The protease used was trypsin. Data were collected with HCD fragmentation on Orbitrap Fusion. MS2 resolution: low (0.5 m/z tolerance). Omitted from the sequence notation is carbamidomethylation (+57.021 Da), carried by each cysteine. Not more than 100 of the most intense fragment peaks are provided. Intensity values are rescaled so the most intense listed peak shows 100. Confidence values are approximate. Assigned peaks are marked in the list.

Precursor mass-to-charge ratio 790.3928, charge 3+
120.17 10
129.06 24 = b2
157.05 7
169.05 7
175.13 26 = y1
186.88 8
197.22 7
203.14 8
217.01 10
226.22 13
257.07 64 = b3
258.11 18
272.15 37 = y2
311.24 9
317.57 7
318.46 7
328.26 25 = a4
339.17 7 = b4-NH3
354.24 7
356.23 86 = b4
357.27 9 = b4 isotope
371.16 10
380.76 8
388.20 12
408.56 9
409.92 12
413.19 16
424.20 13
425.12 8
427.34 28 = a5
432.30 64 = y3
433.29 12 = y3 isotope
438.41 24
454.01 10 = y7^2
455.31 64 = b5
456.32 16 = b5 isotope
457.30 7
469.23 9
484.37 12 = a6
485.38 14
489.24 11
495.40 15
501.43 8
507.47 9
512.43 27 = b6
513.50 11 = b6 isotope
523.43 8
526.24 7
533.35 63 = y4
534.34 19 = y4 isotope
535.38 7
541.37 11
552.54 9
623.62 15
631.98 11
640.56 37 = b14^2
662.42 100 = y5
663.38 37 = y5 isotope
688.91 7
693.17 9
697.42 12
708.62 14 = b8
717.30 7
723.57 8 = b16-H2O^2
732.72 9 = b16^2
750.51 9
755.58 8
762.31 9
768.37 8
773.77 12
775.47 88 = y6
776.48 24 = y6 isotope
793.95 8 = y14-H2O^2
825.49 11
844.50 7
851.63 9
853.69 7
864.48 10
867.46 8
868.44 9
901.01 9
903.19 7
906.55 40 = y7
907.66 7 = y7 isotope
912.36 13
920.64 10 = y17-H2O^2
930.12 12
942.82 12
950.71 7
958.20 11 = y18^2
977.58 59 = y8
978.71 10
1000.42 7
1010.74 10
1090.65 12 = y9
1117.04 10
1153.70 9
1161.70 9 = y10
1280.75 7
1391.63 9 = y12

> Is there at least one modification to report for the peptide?
The answer is no.

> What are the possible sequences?
GAQVVGPVGNVDDALAMIETCPR (prob. 0.99)

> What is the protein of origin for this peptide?
Response regulator (BK022_14300, A0A1S1P890), residues 34 to 56.

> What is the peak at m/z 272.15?
The m/z 272.15 peak is y2, meaning the last 2 residues (PR), charge 1+.

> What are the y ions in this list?
y1, y2, y3, y4, y5, y6, y7, y8, y9, y10, y12 and y18.